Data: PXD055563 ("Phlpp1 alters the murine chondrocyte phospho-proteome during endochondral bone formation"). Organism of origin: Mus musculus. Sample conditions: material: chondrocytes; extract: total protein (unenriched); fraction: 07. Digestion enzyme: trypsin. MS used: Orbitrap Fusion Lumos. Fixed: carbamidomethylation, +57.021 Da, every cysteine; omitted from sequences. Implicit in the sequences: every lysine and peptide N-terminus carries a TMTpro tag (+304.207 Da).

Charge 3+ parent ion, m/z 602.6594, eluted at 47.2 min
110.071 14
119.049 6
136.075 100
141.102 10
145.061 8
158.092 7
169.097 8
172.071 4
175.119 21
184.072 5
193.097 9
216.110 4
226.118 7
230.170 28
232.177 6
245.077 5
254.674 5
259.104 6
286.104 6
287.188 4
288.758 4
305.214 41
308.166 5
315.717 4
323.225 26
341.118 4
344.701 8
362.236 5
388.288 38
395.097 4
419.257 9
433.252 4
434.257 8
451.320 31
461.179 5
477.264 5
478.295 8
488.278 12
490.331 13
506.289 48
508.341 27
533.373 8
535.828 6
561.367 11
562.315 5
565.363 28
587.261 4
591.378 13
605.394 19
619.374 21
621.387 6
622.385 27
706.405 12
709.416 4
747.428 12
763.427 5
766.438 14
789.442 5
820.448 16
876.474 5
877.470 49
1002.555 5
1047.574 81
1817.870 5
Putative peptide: GGSISGGGYGSGGGK
Confidence: confident
PTMs: only the fixed ones | Calculated monoisotopic mass: 1804.9565 Da | Precursor error: -0.1 ppm | Cleavages seen: 14 of 14 | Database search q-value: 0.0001 | Precursor neutral mass: 1804.956 Da
What each peak is:
- 136.075: Y immonium
- 877.470: b8
- 506.289: b3
- 305.214: cleaved tag
- 451.320: y1
- 565.363: y3
- 508.341: y2
- 622.385: y4
- 619.374: b4
- 820.448: b7
- 766.438: y6
- 591.378: a4
- 490.331: y2-H2O
- 706.405: b5
- 488.278: b3-H2O
- 419.257: b2
- 145.061: internal GS
- 478.295: a3
- 259.104: internal SGGG
- 763.427: b6
- 362.236: b1
- 254.674: y2++
- 172.071: internal GGG
- 709.416: y5